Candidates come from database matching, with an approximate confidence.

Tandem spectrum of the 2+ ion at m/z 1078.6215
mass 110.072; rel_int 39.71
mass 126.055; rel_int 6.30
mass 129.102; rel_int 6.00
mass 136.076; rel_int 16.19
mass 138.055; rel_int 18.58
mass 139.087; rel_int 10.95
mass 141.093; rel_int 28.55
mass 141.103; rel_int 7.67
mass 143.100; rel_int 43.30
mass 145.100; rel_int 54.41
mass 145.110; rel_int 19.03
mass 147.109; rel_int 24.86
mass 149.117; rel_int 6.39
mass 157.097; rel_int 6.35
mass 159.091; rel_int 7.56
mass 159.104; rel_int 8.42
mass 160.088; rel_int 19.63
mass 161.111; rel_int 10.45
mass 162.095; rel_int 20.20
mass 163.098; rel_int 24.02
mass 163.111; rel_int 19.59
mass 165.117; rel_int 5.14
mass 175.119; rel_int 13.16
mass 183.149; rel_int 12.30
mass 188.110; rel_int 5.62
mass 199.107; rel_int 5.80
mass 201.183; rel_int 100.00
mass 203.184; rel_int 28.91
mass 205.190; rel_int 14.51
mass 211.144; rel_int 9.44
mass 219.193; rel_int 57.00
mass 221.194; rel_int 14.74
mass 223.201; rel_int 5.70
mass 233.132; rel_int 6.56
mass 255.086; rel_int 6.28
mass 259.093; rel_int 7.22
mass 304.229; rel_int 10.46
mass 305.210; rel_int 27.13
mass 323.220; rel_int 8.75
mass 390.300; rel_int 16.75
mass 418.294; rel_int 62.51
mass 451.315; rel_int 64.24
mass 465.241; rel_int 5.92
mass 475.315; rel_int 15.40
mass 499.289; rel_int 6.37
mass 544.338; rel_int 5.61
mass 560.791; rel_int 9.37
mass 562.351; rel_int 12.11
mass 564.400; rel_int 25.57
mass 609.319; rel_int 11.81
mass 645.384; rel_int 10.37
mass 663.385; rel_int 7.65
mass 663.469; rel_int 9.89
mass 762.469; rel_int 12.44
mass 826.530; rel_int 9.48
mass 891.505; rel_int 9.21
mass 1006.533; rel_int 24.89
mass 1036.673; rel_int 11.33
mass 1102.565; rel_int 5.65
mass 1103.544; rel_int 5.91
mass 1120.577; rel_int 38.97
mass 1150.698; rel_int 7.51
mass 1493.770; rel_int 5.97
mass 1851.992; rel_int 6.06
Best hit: [+304.2054]-IGSTVEDNPLYVLK[+304.2054]
Conf.: 99%
Modified residues: an iTRAQ 8-plex tag on the N-terminus and an iTRAQ 8-plex tag on K14
Formula: C84[13C]14H162N22[15N]2O29
Calculated mass: 2155.2350 Da
Precursor mass error: -3.0 ppm
Bond coverage: 12 of 13
Species: Homo sapiens
Neutral mass: 2155.228 Da
Identified fragments:
  451.315 y1
  564.400 y2
  663.469 y3
  826.530 y4
  1036.673 y6
  1150.698 y7
  418.294 b1
  475.315 b2
  562.351 b3
  663.385 b4
  762.469 b5
  891.505 b6
  1006.533 b7
  1120.577 b8
  1493.770 b11
  544.338 b3-18
  645.384 b4-18
  1102.565 b8-18
  1103.544 b8-17
  390.300 a1
  136.076 imm(Y)
  305.210 cleaved tag

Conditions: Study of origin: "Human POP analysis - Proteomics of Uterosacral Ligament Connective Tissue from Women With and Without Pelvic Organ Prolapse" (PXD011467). The sample under study is from Homo sapiens. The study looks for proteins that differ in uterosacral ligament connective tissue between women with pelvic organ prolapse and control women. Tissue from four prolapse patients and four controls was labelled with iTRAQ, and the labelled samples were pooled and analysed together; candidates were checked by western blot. The sample was digested using trypsin. Spectra were acquired on Q Exactive.